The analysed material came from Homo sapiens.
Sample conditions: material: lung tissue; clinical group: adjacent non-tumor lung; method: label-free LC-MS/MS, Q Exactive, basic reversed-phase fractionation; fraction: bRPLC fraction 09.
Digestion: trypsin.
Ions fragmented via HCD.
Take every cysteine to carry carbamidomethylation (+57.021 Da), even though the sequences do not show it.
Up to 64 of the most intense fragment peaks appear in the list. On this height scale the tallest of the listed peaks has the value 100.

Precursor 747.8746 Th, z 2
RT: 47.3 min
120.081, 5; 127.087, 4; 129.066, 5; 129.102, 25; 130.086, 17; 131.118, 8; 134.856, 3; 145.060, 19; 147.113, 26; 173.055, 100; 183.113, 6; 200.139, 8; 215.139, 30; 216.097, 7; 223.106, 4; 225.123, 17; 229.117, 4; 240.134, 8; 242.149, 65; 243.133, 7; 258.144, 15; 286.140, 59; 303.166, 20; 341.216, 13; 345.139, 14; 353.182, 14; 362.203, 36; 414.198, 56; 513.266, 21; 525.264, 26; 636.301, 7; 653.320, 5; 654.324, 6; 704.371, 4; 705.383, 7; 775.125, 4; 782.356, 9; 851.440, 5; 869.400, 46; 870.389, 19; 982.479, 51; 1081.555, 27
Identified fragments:
* 129.10 = y1-H2O+
* 130.09 = y1-NH3+
* 145.06 = a1+
* 147.11 = y1+
* 173.06 = b1+
* 216.10 = internal SQ
* 242.15 = internal LQ
* 258.14 = a2+
* 286.14 = b2+
* 341.22 = internal LQV
* 345.14 = internal SEQ
* 362.20 = y3+
* 414.20 = b3+
* 513.27 = b4+
* 525.26 = y4+
* 636.30 = y5-NH3+
* 653.32 = y5+
* 869.40 = y7+
* 982.48 = y8+
* 1081.56 = y9+
Candidate: (carb)-ELQVLSEQYSQK
Conf.: confident
Other candidates: none in contention
Modified residues: carbamylation on the N-terminus
Calculated monoisotopic mass: 1493.7362 Da
Share of listed intensity explained: 76%
Bonds covered: 9 of 11
Protein's organism: Homo sapiens
Order taken from the database: S6-E7, S10-Q11